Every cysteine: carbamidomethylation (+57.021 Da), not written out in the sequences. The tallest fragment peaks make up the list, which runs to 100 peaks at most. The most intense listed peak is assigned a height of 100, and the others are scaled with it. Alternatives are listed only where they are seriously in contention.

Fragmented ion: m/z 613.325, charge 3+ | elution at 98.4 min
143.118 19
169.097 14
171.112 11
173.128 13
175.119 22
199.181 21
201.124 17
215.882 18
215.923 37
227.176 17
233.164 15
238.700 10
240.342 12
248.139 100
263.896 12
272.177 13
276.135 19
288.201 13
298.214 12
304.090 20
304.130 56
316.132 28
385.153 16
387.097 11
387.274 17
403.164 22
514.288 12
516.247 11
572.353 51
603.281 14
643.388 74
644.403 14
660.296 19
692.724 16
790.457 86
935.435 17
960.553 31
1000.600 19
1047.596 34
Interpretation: GAFPAM[+15.9949]SLSGLFANAVLR
Posterior probability: 0.60
Next best: GAFP[+15.9949]AMSLSGLFANAVLR [0.40]
Positional isomers that this scan does not fully resolve.
Annotated peaks under the best match:
175.119 y1
288.201 y2
387.274 y3
572.353 y5
643.388 y6
790.457 y7
960.553 y9
1047.596 y10
276.135 b3
935.435 b10
248.139 a3
143.118 internal GL-CO
169.097 internal PA
171.112 internal GL
173.128 internal SL-CO
201.124 internal SL
316.132 internal PAM[+15.9949]
403.164 internal PAM[+15.9949]S
516.247 internal PAM[+15.9949]SL
603.281 internal PAM[+15.9949]SLS

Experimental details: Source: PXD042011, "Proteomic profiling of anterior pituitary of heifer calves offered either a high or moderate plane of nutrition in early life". The sample derives from Bos taurus. Sample conditions: material: anterior pituitary; time: 21 weeks of age. Cleaved with trypsin. Spectra were recorded on Q Exactive HF using HCD fragmentation.